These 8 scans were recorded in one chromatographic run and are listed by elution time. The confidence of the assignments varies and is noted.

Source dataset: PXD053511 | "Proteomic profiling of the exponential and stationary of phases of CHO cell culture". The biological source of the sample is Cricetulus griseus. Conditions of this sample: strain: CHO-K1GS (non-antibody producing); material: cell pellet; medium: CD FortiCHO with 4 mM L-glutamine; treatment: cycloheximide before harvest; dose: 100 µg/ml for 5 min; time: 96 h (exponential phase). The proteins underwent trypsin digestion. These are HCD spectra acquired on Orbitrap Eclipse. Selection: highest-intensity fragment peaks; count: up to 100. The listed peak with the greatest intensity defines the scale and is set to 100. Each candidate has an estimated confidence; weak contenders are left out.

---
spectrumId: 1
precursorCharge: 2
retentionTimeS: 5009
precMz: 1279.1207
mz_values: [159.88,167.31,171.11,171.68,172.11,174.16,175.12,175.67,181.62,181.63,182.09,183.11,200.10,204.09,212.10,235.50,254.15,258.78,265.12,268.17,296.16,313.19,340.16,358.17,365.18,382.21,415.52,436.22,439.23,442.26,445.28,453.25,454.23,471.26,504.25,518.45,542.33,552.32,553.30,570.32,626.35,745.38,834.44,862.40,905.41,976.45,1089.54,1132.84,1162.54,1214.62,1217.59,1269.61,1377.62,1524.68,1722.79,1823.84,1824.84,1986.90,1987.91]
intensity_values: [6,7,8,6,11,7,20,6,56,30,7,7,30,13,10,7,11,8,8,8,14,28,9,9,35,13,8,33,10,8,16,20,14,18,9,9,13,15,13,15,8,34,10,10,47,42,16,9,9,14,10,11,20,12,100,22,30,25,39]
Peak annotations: 445.28 is y4 | 745.38 is y7 | 905.41 is y8 | 976.45 is y9 | 1089.54 is y10 | 1217.59 is y11 | 1377.62 is y12 | 1524.68 is y13 | 1722.79 is y15 | 1823.84 is y16 | 1986.90 is y17 | 200.10 is b2 | 313.19 is b3 | 471.26 is b5 | 570.32 is b6 | 834.44 is b8 | 182.09 is b2-H2O | 296.16 is b3-NH3 | 382.21 is b4-H2O | 453.25 is b5-H2O | 454.23 is b5-NH3 | 552.32 is b6-H2O | 553.30 is b6-NH3 | 172.11 is a2 | 542.33 is a6 | 1269.61 is precursor-H2O++ | 171.11 is internal AV | 265.12 is internal YT | 1824.84 is y16 isotope | 1987.91 is y17 isotope
Proposed peptides: {"QALSAVYTPTFC[+57.0215]QLAC[+57.0215]GQDGQLK as its M+1 isotope": "very high"}
Formula: C110H174N30O36S2
Theoretical neutral mass: 2555.2148 Da
Cleavages seen: 14 of 22
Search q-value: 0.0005
Precursor neutral mass: 2556.227 Da (M+1 peak)
Residues the ladder does not order: Q1-A2, S4-A5, P9-T10, G17-D19, G20-K23

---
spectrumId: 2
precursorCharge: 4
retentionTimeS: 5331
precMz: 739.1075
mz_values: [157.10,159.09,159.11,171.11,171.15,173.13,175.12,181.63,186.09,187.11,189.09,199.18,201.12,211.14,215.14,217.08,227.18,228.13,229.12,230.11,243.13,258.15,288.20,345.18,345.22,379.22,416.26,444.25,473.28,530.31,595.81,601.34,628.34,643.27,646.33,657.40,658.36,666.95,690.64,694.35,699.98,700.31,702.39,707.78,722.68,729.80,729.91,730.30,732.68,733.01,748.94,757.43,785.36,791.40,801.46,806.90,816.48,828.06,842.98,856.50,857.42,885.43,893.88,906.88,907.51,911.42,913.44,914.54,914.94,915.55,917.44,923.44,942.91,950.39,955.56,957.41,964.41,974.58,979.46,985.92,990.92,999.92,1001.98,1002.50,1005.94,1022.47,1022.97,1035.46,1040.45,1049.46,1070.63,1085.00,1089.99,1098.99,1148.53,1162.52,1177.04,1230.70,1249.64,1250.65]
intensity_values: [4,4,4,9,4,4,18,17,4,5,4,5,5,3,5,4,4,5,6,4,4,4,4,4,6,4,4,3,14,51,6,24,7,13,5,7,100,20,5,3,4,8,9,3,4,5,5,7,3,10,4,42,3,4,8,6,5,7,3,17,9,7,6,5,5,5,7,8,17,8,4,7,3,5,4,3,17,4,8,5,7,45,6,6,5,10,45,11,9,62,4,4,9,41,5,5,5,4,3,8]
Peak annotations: 175.12 is y1 | 288.20 is y2 | 345.22 is y3 | 416.26 is y4 | 473.28 is y5 | 530.31 is y6 | 601.34 is y7 | 658.36 is y8 | 757.43 is y9 | 379.22 is y9++ | 856.50 is y10 | 955.56 is y11 | 1001.98 is y20++ | 722.68 is y21+++ | 828.06 is y24+++ | 187.11 is b2 | 964.41 is b17++ | 999.92 is b18++ | 1049.46 is b19++ | 1098.99 is b20++ | 1148.53 is b21++ | 1177.04 is b22++ | 990.92 is b18-H2O++ | 1040.45 is b19-H2O++ | 1089.99 is b20-H2O++ | 159.11 is a2 | 157.10 is internal VG | 171.11 is internal GI | 173.13 is internal IS-CO | 186.09 is internal GAG | 189.09 is internal ST | 201.12 is internal IS | 228.13 is internal VGA | 230.11 is internal TQ | 258.15 is internal GIS
Proposed peptides: {"VSDGISTQYPVVDHEFDAVVVGAGGAGLR with a calcium ion in place of two protons (+37.947 Da); the site is not settled": "high"}
Precursor neutral mass: 2952.401 Da

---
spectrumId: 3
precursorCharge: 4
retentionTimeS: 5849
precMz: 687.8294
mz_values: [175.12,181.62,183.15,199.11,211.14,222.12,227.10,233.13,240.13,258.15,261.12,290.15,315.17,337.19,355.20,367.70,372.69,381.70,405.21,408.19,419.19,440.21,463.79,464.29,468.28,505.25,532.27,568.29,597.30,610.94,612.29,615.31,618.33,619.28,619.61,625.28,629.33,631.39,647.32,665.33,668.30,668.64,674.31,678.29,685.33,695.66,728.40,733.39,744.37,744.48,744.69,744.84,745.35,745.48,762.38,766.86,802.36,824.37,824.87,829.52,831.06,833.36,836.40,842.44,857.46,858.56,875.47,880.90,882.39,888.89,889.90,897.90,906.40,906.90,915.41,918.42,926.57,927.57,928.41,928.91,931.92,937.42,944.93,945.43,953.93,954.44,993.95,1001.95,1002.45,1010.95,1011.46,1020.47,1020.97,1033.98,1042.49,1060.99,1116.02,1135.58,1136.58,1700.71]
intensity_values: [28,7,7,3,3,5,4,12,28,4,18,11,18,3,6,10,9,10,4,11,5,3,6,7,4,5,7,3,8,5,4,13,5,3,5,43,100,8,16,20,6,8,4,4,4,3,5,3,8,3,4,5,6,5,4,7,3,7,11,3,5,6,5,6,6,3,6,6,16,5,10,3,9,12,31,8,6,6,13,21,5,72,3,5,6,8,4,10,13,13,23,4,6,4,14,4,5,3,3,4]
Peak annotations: -
Proposed peptides: not identified
Precursor neutral mass: 2747.288 Da

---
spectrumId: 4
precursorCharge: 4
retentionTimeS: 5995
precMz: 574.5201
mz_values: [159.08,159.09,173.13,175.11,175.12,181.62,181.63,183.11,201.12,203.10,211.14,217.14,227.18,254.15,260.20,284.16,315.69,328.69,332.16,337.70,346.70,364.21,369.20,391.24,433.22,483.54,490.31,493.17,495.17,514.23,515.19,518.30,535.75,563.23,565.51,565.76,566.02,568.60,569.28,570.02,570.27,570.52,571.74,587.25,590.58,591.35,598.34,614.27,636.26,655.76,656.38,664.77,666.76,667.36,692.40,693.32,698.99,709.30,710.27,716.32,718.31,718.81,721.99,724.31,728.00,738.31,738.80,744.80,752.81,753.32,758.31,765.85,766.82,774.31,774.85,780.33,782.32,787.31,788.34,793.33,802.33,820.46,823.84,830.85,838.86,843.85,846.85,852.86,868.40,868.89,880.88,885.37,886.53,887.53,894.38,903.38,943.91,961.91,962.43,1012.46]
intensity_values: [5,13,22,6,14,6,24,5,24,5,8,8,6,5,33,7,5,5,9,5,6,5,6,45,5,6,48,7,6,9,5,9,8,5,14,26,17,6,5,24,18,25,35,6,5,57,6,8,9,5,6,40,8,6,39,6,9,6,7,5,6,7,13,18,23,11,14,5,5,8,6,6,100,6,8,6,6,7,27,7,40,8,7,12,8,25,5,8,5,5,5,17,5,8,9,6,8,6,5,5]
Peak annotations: 260.20 is y2 | 391.24 is y3 | 490.31 is y4 | 591.35 is y5 | 692.40 is y6 | 346.70 is y6++ | 820.46 is y8 | 718.31 is y13++ | 774.85 is y14++ | 1012.46 is y18++ | 201.12 is b2 | 337.70 is y6-H2O++ | 709.30 is y13-H2O++ | 765.85 is y14-H2O++ | 183.11 is b2-H2O | 254.15 is b3-H2O | 173.13 is a2 | 570.02 is precursor-H2O++++ | 570.27 is precursor-NH3++++ | 332.16 is internal TVM | 433.22 is internal TTVM | 159.09 is imm. W | 570.52 is precursor-NH3++++ isotope | 718.81 is y13++ isotope
Proposed peptides: {"LSATSTWLEDEGFGATTVMLK plus a calcium ion in place of two protons (+37.947 Da), site not determined": "high"}
Precursor neutral mass: 2294.051 Da

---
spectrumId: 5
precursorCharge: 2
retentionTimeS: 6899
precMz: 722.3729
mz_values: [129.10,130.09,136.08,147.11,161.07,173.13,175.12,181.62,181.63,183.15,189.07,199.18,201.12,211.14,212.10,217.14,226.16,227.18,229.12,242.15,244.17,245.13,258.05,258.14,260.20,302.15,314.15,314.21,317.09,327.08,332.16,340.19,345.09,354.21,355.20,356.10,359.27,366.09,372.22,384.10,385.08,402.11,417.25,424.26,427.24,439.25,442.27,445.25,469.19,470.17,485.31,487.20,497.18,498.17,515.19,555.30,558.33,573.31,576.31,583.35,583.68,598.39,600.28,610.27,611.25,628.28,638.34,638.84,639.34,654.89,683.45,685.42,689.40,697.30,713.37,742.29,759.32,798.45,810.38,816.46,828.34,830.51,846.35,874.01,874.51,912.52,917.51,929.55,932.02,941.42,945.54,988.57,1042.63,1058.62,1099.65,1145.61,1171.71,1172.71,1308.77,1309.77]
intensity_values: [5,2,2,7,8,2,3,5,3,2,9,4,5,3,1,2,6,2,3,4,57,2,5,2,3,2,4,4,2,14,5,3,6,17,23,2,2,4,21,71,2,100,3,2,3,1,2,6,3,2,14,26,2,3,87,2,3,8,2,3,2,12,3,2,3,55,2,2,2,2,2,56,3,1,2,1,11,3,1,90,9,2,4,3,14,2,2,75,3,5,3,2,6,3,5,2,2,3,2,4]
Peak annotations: 147.11 is y1 | 244.17 is y2 | 372.22 is y3 | 485.31 is y4 | 598.39 is y5 | 685.42 is y6 | 816.46 is y7 | 929.55 is y8 | 1042.63 is y9 | 1099.65 is y10 | 258.05 is b2 | 345.09 is b3 | 402.11 is b4 | 515.19 is b5 | 628.28 is b6 | 759.32 is b7 | 846.35 is b8 | 129.10 is y1-H2O | 130.09 is y1-NH3 | 226.16 is y2-H2O | 354.21 is y3-H2O | 355.20 is y3-NH3 | 798.45 is y7-H2O | 912.52 is y8-NH3 | 327.08 is b3-H2O | 384.10 is b4-H2O | 385.08 is b4-NH3 | 497.18 is b5-H2O | 498.17 is b5-NH3 | 610.27 is b6-H2O | 611.25 is b6-NH3 | 742.29 is b7-NH3 | 828.34 is b8-H2O | 941.42 is b9-H2O | 317.09 is a3 | 487.20 is a5 | 600.28 is a6 | 713.37 is precursor-H2O++ | 173.13 is internal SL-CO | 199.18 is internal LL-CO | 201.12 is internal SL | 217.14 is internal LM-CO | 227.18 is internal LL | 242.15 is internal IQ | 245.13 is internal LM | 258.14 is internal SGL | 314.15 is internal LMS-H2O | 314.21 is internal SLI | 332.16 is internal LMS | 442.27 is internal SLIQ | 445.25 is internal LLMS
Proposed peptides: {"C[+57.0215]N[-17.0265]SGLLMSLIQPK": "moderate"}
Precursor neutral mass: 1442.731 Da

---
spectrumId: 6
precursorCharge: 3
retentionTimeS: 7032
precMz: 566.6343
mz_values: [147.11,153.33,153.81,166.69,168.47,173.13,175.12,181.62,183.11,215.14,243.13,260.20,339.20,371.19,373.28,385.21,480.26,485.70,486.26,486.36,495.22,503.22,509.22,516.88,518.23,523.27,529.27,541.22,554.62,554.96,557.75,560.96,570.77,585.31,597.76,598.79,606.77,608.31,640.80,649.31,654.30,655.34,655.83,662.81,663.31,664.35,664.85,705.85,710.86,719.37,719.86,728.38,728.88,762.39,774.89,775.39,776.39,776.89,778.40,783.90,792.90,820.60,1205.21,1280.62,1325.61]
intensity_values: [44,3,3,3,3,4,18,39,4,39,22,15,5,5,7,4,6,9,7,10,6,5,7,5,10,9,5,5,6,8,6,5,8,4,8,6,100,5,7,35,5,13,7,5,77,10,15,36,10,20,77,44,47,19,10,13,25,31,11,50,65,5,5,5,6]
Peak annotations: 147.11 is y1 | 260.20 is y2 | 373.28 is y3 | 486.36 is y4 | 664.35 is y11++ | 728.38 is y12++ | 792.90 is y13++ | 243.13 is b2 | 371.19 is b3 | 1325.61 is b11 | 655.34 is y11-H2O++ | 719.37 is y12-H2O++ | 783.90 is y13-H2O++ | 215.14 is a2 | 560.96 is precursor-NH3+++ | 664.85 is y11++ isotope | 728.88 is y12++ isotope
Proposed peptides: {"IEQLSPFPFDLLLK with a calcium ion in place of two protons (+37.947 Da); the site is not settled": "high"}
Precursor neutral mass: 1696.881 Da

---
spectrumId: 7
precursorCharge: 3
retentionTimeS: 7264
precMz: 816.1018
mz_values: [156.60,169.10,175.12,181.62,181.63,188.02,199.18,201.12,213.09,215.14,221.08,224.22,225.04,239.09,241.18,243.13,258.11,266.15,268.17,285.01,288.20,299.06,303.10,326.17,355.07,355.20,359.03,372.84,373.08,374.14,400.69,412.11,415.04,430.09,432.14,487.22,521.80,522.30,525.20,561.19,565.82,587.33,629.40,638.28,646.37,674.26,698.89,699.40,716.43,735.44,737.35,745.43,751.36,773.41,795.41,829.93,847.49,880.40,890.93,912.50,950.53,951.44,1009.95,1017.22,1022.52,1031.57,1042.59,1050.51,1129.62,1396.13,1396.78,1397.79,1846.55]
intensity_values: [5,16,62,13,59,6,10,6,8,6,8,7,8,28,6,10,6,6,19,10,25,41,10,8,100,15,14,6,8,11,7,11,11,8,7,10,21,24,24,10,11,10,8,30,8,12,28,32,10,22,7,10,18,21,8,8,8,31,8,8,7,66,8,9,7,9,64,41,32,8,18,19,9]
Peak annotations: 175.12 is y1 | 288.20 is y2 | 629.40 is y5 | 716.43 is y6 | 1042.59 is y9 | 521.80 is y9++ | 1129.62 is y10 | 1396.78 is y13 | 698.89 is y13++ | 412.11 is b3 | 525.20 is b4 | 638.28 is b5 | 751.36 is b6 | 880.40 is b7 | 951.44 is b8 | 1050.51 is b9 | 1022.52 is a9 | 169.10 is internal PA | 201.12 is internal SI | 215.14 is internal LE-CO | 243.13 is internal LE | 268.17 is internal AVP | 355.20 is internal PAVS | 522.30 is y9++ isotope | 699.40 is y13++ isotope | 1397.79 is y13 isotope
Proposed peptides: {"C[+39.9949]MHLLLEAVPAVSPQTSILDLR": "moderate"}
Precursor neutral mass: 2445.284 Da

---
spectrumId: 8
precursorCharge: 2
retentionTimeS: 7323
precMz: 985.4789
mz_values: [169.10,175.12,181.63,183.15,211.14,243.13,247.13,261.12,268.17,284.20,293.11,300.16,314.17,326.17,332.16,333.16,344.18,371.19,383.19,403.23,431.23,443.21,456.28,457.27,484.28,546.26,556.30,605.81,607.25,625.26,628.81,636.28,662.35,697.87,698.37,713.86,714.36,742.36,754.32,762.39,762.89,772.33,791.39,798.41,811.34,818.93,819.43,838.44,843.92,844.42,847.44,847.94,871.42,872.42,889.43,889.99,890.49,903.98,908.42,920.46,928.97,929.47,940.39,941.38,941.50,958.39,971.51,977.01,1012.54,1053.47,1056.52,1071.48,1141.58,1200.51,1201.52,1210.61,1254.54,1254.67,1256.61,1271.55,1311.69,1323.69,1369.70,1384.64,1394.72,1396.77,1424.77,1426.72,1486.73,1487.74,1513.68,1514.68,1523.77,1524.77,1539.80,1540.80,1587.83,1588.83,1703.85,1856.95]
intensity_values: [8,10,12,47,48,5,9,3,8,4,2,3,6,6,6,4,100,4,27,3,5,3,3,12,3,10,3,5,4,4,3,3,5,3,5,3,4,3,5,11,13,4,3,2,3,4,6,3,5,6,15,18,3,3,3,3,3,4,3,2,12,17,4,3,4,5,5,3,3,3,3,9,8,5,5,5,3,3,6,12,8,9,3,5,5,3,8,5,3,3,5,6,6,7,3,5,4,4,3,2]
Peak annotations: 247.13 is y2 | 344.18 is y3 | 457.27 is y4 | 1012.54 is y9 | 1141.58 is y10 | 293.11 is b2 | 625.26 is b5 | 772.33 is b6 | 958.39 is b8 | 1071.48 is b9 | 1200.51 is b10 | 1271.55 is b11 | 1384.64 is b12 | 1513.68 is b13 | 326.17 is y3-H2O | 607.25 is b5-H2O | 754.32 is b6-H2O | 811.34 is b7-H2O | 940.39 is b8-H2O | 941.38 is b8-NH3 | 1053.47 is b9-H2O | 1254.54 is b11-NH3 | 300.16 is internal GEI | 314.17 is internal IEA | 333.16 is internal FGQ | 443.21 is internal EIEA | 1201.52 is b10 isotope | 1514.68 is b13 isotope
Proposed peptides: {"EYFGQFGEIEAIELPID": "very high"}
Formula: C92H132N18O30
Theoretical neutral mass: 1968.9357 Da
Cleavages seen: 12 of 16
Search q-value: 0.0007
Precursor neutral mass: 1968.943 Da
Residues the ladder does not order: E1-Y2, F3-Q5, I16-D17